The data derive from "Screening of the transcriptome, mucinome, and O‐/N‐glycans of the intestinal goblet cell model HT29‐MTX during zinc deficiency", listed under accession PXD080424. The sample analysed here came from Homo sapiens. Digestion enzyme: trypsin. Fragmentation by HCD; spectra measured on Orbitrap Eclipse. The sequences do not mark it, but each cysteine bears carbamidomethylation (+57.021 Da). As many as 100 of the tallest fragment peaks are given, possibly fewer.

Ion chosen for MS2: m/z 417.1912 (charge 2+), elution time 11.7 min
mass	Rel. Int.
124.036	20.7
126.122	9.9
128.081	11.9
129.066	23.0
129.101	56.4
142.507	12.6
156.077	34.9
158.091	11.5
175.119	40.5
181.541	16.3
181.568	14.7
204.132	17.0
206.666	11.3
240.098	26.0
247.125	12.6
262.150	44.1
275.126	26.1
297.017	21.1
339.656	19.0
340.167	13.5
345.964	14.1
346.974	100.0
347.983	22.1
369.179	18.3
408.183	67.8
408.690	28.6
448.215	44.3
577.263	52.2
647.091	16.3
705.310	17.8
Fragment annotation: 175.119 y1 | 262.150 y2 | 448.215 y4 | 577.263 y5 | 705.310 y6 | 158.091 y1-17 | 240.098 b2-17 | 408.183 prec-18(2+)
Potential peptides:
* QQEGESR - 99%
Chemical formula: C31H52N12O15; Residues the ladder does not order: G4-E5